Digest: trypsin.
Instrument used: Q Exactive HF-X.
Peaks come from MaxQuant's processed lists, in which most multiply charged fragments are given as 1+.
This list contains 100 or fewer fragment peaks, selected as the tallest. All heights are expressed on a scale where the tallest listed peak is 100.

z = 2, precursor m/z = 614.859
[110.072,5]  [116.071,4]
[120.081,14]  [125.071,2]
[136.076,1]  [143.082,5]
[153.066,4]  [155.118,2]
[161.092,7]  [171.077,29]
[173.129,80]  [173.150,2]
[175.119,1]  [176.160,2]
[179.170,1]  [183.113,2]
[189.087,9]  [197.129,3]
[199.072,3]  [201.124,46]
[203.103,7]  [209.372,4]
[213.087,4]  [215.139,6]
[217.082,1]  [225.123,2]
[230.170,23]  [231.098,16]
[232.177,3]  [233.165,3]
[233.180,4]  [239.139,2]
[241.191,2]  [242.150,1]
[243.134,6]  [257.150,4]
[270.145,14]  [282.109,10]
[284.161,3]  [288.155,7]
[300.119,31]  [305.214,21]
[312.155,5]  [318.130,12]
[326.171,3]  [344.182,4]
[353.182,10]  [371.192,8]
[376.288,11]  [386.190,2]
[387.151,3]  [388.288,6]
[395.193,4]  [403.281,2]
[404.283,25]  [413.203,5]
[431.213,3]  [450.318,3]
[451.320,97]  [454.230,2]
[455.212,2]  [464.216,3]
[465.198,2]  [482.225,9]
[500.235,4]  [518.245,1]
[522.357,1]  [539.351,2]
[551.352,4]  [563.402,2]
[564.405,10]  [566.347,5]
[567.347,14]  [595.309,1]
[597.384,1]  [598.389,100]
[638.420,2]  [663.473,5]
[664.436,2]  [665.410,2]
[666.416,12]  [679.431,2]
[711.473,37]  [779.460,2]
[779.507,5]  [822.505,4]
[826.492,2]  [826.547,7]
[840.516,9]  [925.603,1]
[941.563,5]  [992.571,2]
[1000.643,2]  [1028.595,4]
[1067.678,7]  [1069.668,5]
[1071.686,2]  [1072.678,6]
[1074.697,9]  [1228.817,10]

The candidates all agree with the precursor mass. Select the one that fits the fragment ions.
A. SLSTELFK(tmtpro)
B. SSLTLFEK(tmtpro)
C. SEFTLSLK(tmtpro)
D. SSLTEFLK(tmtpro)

SLSTELFK(tmtpro), listed as A. Matched b and y ion counts: 9 for A, 4 for B, 4 for C and 7 for D.

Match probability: 99%
Fragment assignments:
* 120.081 = imm(F)
* 161.092 = internal-ST-CO
* 171.077 = internal-ST-H2O
* 173.129 = a2+
* 183.113 = b2-H2O+
* 189.087 = internal-ST
* 201.124 = b2+
* 203.103 = internal-TE-CO
* 213.087 = internal-TE-H2O
* 215.139 = internal-EL-CO
* 225.123 = internal-EL-H2O
* 231.098 = internal-TE
* 243.134 = internal-EL
* 270.145 = b3-H2O+
* 288.155 = b3+
* 300.119 = internal-STE-H2O
* 305.214 = cleaved tag
* 318.130 = internal-STE
* 326.171 = internal-TEL-H2O
* 344.182 = internal-TEL
* 371.192 = b4-H2O+
* 431.213 = internal-LSTE
* 451.320 = y1+
* 500.235 = b5-H2O+
* 518.245 = b5+
* 598.389 = y2+
* 711.473 = y3+
* 822.505 = y4-H2O+
* 840.516 = y4+
* 941.563 = y5+
* 1028.595 = y6+